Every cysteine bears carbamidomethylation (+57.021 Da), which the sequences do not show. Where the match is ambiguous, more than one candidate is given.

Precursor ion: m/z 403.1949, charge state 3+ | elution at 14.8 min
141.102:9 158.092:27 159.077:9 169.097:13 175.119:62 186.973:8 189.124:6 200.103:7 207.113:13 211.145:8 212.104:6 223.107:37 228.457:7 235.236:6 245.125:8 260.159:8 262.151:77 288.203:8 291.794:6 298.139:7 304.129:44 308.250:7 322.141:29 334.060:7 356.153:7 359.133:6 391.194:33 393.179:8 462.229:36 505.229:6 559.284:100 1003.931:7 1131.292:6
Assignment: ASYAQQPAESR [0.99]
Modifications: none; Precursor error: -0.0 ppm; Explained intensity: 81%; Species: Homo sapiens; Precursor neutral mass: 1206.563 Da; Order taken from the database: A1-S2
Fragment matches: internal-PA-CO at 141.102, y1-NH3 at 158.092, b2 at 159.077, internal-PA at 169.097, y1 at 175.119, internal-AQ at 200.103, y4-NH3++ at 223.107, y2-NH3 at 245.125, y2 at 262.151, internal-PAE at 298.139, b3-H2O at 304.129, b3 at 322.141, y3 at 391.194, b4 at 393.179, y4 at 462.229, y5 at 559.284

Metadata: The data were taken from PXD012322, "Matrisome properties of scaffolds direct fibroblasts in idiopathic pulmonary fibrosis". The origin of the sample is Homo sapiens. Sample conditions: clinical group: healthy. Proteolytic enzyme: trypsin. MS instrument: Q Exactive | fragmentation: HCD.